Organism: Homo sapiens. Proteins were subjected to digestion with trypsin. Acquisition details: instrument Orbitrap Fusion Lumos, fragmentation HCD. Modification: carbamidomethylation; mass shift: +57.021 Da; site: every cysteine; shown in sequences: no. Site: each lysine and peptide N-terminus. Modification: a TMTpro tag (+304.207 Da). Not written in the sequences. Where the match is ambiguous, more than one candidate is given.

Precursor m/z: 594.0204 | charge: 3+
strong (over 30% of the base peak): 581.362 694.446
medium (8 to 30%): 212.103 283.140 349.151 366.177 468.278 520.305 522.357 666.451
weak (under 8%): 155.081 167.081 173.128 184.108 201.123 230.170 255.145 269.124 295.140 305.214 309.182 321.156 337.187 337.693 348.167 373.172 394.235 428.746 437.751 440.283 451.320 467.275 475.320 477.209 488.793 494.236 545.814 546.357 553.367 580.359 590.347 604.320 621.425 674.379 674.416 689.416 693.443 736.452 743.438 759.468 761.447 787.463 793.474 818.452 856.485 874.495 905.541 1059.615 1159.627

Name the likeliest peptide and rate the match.
TNPGISIGDVAK
Est. probability: 99%

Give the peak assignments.
y(2)	522.36
b(2)	520.31
b(4)	674.38
y(5)	793.47
y(1)	451.32
b(5)	787.46
b(6)-H2O	856.49
b(6)	874.50
y(4)	736.45
y(3)	621.43
tag ion	305.21
b(9)	1159.63
a(5)	759.47

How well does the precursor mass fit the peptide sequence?
theoretical_mz=594.0202; error=+0.4 ppm.

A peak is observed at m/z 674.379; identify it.
The signal at m/z 674.379 is annotated b(4): the first 4 residues (TNPG), charge 1+.